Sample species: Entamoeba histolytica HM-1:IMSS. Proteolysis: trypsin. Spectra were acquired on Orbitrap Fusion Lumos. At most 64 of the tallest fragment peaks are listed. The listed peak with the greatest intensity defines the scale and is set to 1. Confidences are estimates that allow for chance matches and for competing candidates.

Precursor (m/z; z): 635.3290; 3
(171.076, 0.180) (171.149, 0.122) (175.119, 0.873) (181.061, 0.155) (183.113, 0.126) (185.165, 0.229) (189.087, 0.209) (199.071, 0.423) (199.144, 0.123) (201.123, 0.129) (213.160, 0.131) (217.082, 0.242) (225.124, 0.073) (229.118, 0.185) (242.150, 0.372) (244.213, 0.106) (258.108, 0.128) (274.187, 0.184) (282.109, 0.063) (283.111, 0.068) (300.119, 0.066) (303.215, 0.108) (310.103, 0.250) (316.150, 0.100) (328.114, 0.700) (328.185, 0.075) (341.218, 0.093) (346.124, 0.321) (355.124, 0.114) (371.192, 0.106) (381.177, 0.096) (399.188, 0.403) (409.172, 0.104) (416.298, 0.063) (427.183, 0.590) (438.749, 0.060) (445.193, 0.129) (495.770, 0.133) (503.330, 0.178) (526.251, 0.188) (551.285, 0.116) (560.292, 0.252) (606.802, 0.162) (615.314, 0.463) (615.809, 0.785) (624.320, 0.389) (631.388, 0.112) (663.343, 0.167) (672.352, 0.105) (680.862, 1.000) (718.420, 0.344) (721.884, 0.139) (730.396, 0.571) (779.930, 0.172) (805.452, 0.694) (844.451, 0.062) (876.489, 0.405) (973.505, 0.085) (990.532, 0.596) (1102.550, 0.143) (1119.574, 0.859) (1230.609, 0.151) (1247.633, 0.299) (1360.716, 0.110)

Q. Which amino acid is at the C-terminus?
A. It is arginine (R).

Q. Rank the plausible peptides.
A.
1) ESEVVLQENASSQSLKR [0.99]

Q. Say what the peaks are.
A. int(VV-CO) (171.149); y1 (175.119); int(SL-H2O) (183.113); int(VL-CO) (185.165); a2 (189.087); b2-H2O (199.071); int(VV) (199.144); int(SL) (201.123); int(VL) (213.160); b2 (217.082); int(EV) (229.118); int(LQ) (242.150); int(QE) (258.108); y2 (303.215); int(SEV) (316.150); b3-H2O (328.114); int(EVV) (328.185); int(VLQ) (341.218); b3 (346.124); int(LQE) (371.192); y3 (416.298); b4-H2O (427.183); y8++ (438.749); b4 (445.193); y9++ (495.770); y4 (503.330); b5-H2O (526.251); y10-H2O++ (551.285); y10++ (560.292); y11-H2O++ (615.314); y11-NH3++ (615.809); y11++ (624.320); y5 (631.388); y12-NH3++ (672.352); y12++ (680.862); y6 (718.420); y13-NH3++ (721.884); y13++ (730.396); y14++ (779.930); y7 (805.452); y15++ (844.451); y8 (876.489); y9-NH3 (973.505); y9 (990.532); y10-NH3 (1102.550); y10 (1119.574); y11-NH3 (1230.609); y11 (1247.633); y12 (1360.716)

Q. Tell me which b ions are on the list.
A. b2, b3 and b4.

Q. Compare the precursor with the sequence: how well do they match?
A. +0.3 ppm, based on a calculated m/z of 635.3288.

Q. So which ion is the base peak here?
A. The ion observed at m/z 680.862 is y12++. It represents the last 12 residues (LQENASSQSLKR), charge 2+.